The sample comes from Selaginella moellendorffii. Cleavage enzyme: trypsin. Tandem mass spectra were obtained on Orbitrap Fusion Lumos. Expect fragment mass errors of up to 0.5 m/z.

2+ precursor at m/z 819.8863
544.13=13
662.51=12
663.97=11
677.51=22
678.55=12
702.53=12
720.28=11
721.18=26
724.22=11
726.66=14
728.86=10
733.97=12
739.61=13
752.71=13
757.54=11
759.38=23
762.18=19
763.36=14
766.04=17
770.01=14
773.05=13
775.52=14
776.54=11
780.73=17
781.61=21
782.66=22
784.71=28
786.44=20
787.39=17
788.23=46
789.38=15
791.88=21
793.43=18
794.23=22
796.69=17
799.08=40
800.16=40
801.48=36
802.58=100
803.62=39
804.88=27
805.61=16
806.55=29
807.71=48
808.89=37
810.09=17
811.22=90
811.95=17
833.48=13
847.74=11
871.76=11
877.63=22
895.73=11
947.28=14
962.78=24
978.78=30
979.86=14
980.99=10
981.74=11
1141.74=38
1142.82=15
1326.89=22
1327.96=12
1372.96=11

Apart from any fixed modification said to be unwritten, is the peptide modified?
Modifications to report: none.

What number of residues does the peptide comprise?
16 amino acid residues.

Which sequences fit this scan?
AQLGQYTAEGESDAAK
Chance of being right: 99%
Also possible: none

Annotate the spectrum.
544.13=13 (?)
662.51=12 (?)
663.97=11 (y13(2+))
677.51=22 (y7)
678.55=12 (y7+i)
702.53=12 (?)
720.28=11 (?)
721.18=26 (?)
724.22=11 (?)
726.66=14 (?)
728.86=10 (?)
733.97=12 (?)
739.61=13 (?)
752.71=13 (?)
757.54=11 (?)
759.38=23 (?)
762.18=19 (?)
763.36=14 (?)
766.04=17 (?)
770.01=14 (?)
773.05=13 (?)
775.52=14 (?)
776.54=11 (?)
780.73=17 (?)
781.61=21 (?)
782.66=22 (?)
784.71=28 (y15(2+))
786.44=20 (?)
787.39=17 (?)
788.23=46 (?)
789.38=15 (?)
791.88=21 (?)
793.43=18 (?)
794.23=22 (?)
796.69=17 (?)
799.08=40 (?)
800.16=40 (?)
801.48=36 (?)
802.58=100 (?)
803.62=39 (?)
804.88=27 (?)
805.61=16 (?)
806.55=29 (y8)
807.71=48 (?)
808.89=37 (?)
810.09=17 (?)
811.22=90 (precursor-18(2+))
811.95=17 (?)
833.48=13 (?)
847.74=11 (?)
871.76=11 (?)
877.63=22 (y9)
895.73=11 (?)
947.28=14 (?)
962.78=24 (b9)
978.78=30 (y10)
979.86=14 (y10+i)
980.99=10 (?)
981.74=11 (?)
1141.74=38 (y11)
1142.82=15 (y11+i)
1326.89=22 (y13)
1327.96=12 (y13+i)
1372.96=11 (?)